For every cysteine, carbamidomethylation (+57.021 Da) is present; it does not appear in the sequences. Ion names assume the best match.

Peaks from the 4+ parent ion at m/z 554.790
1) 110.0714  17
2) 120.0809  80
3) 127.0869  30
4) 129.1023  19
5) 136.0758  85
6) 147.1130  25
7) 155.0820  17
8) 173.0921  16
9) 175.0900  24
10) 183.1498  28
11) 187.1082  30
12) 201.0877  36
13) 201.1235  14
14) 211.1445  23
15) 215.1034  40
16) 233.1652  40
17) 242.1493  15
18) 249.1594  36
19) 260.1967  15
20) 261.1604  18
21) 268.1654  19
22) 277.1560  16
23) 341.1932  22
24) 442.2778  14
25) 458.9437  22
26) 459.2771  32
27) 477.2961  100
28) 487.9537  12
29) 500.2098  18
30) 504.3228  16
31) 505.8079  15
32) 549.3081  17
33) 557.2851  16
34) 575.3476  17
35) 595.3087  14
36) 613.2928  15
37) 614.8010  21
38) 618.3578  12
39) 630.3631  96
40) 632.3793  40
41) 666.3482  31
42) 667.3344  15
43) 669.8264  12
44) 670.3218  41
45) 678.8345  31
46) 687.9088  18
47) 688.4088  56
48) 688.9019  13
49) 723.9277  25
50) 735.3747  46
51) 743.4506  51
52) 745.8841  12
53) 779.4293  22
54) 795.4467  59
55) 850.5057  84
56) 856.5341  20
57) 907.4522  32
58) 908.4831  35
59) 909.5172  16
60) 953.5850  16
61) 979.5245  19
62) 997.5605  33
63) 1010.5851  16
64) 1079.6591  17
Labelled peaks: {"147.1130": "y1", "341.1932": "y3", "557.2851": "y10²⁺", "614.8010": "y11²⁺", "678.8345": "y12²⁺", "735.3747": "y13²⁺", "277.1560": "b2", "129.1023": "y1-H2O", "187.1082": "y2-NH3", "669.8264": "y12-H2O²⁺", "670.3218": "y12-NH3²⁺", "249.1594": "a2", "110.0714": "imm. H", "136.0758": "imm. Y"}
Match: LYQQTLLQDGLKDMLDHGK - probable
Mods: none
Calculated monoisotopic mass: 2215.1307 Da
Intensity explained: 22%
Bonds covered: 7 of 18
From protein: Kelch-like protein 40 (Klhl40, Q9D783)
Position in protein: 13-31
Organism: Mus musculus
Order taken from the database: L1-Y2, Q3-L6, G10-D16, H17-G18
Likely also present: NQEQLAAELAEFTAK, 3+, precursor 554.95. Ions: b4 500.2098, y5 595.3087, b5 613.2928, y6 666.3482, y7 779.4293

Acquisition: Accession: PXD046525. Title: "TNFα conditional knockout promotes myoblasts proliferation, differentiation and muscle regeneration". The analysed material came from Mus musculus. The study asks how loss of TNFα in muscle affects myoblast differentiation and which proteins in the TNFα pathway change. Primary myoblasts from floxed control and TNFα conditional knockout mice were differentiated for 2 days, and their nuclear and cytoplasmic proteins were profiled separately. Experimental condition: material: primary myoblasts; genotype: floxed control (Tnf flox); time: 2 days differentiation; extract: nuclear protein fraction. Digestion protease: trypsin. The peptide ions were fragmented by HCD; the mass spectrometer was Orbitrap Exploris 480.